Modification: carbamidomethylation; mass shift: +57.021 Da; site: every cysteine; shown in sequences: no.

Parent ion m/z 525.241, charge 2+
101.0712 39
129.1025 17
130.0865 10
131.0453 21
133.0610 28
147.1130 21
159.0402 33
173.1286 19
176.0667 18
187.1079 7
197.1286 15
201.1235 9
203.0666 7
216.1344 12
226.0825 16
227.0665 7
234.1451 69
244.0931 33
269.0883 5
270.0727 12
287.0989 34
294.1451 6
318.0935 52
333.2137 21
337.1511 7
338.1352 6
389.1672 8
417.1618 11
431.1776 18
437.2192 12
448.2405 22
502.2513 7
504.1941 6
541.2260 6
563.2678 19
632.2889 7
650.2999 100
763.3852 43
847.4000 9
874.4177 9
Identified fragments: {"y1 +K": 147.11, "y2 +S": 234.15, "y3 +V": 333.21, "y4 +D": 448.24, "y5 +D": 563.27, "y6 +S": 650.30, "y7 +L": 763.39, "b1 +(carb)-D": 159.04, "b2 +Q": 287.10, "y1-H2O": 129.10, "y1-NH3": 130.09, "y2-H2O": 216.13, "y6-H2O": 632.29, "y8-NH3": 874.42, "y8-H2O 2+": 437.22, "b2-H2O": 269.09, "b2-NH3": 270.07, "a1": 131.05, "internal-LS-CO": 173.13, "internal-VS": 187.11, "internal-LS": 201.12, "internal-SD": 203.07, "internal-SDD": 318.09, "internal-SDDV": 417.16, "internal-LSDD": 431.18, "immonium Q": 101.07}
Best hit: (carb)-DQLSDDVSK, probability 0.99
Formula: C41H68N12O20; Calculated mass: 1048.4673 Da; Matched intensity: 78%; Backbone bonds with an ion: 8 of 8; Protein match: Secretogranin-2 (SCG2, P13521); Taxon: Homo sapiens

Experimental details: The biological source of the sample is Homo sapiens. Sample details: clinical group: histologically normal; time: adult; material: adrenal gland; extract: basic reversed-phase peptide fractionation; method: basic reversed-phase fractionation, LTQ Orbitrap Velos; fraction: 18. Protein cleavage by trypsin. The data were collected using HCD fragmentation.